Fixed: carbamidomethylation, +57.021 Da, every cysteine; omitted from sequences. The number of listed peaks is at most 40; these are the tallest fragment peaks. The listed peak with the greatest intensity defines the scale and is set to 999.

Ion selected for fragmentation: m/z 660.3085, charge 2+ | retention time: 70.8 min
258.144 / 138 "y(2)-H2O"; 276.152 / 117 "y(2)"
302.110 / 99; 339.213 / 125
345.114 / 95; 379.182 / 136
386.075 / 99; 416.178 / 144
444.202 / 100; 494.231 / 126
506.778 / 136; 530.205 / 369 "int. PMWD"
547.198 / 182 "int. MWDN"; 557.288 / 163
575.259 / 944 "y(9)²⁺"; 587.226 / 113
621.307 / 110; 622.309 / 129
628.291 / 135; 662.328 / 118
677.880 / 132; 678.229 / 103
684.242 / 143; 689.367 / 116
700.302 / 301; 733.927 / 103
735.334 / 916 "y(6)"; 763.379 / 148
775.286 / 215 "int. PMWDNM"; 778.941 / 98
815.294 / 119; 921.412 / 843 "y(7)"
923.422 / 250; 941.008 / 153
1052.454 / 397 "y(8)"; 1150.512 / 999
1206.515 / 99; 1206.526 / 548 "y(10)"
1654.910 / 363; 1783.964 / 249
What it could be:
1. LGPMWDNMVEK [confident]
PTMs: none
Precursor error: -1.9 ppm
Protein: Uncharacterized protein C3D6.13c (SPBC3D6.13c, P87178)
Species: Schizosaccharomyces pombe
Neutral mass: 1318.602 Da

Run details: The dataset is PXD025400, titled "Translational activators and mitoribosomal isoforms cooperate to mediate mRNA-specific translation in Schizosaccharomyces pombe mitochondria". This sample is of Schizosaccharomyces pombe 927 origin. Digestion was done with trypsin. Acquired on timsTOF Pro.